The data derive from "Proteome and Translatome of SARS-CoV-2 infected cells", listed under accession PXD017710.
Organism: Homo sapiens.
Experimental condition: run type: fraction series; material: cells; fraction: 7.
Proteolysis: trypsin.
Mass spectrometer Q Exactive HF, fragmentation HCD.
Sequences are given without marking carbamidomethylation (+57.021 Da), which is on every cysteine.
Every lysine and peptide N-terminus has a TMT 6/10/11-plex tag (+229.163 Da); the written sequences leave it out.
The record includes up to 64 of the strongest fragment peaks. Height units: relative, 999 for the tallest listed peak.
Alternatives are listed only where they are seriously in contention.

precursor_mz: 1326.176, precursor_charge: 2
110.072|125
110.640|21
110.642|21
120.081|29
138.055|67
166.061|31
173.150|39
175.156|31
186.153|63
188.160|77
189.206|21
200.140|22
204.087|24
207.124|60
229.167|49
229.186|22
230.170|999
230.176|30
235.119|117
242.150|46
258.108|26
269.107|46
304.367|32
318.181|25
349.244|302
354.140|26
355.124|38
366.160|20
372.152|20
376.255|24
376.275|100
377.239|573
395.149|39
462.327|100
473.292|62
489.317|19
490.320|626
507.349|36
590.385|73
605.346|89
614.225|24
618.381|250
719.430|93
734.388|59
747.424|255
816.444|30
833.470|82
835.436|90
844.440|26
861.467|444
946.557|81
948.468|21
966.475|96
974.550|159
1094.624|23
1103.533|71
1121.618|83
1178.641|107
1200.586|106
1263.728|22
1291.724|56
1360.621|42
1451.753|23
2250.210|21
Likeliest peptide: FIQENIFGICPHMTEDNK
How sure: 0.99
Modifications: only the fixed ones; Calculated monoisotopic mass: 2650.3289 Da; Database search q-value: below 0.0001; Protein: Protein disulfide-isomerase A3 (PDIA3, P30101); Species: Homo sapiens; Measured neutral mass: 2650.337 Da
Fragment matches:
110.072|125 H immonium
110.640|21 unassigned
110.642|21 unassigned
120.081|29 F immonium
138.055|67 unassigned
166.061|31 unassigned
173.150|39 unassigned
175.156|31 unassigned
186.153|63 unassigned
188.160|77 unassigned
189.206|21 unassigned
200.140|22 unassigned
204.087|24 unassigned
207.124|60 PH-CO internal
229.167|49 unassigned
229.186|22 unassigned
230.170|999 cleaved tag
230.176|30 unassigned
235.119|117 PH internal
242.150|46 IQ internal
258.108|26 QE internal
269.107|46 HM internal
304.367|32 unassigned
318.181|25 IFG internal
349.244|302 a1
354.140|26 QEN-H2O internal
355.124|38 unassigned
366.160|20 PHM internal
372.152|20 QEN internal
376.255|24 unassigned
376.275|100 y1
377.239|573 b1
395.149|39 CPH internal
462.327|100 a2
473.292|62 y2-NH3
489.317|19 unassigned
490.320|626 b2
507.349|36 unassigned
590.385|73 a3
605.346|89 y3
614.225|24 unassigned
618.381|250 b3
719.430|93 a4
734.388|59 y4
747.424|255 b4
816.444|30 unassigned
833.470|82 a5
835.436|90 y5
844.440|26 b5-NH3
861.467|444 b5
946.557|81 a6
948.468|21 y6-H2O
966.475|96 y6
974.550|159 b6
1094.624|23 unassigned
1103.533|71 y7
1121.618|83 b7
1178.641|107 b8
1200.586|106 y8
1263.728|22 a9
1291.724|56 b9
1360.621|42 y9
1451.753|23 b10
2250.210|21 unassigned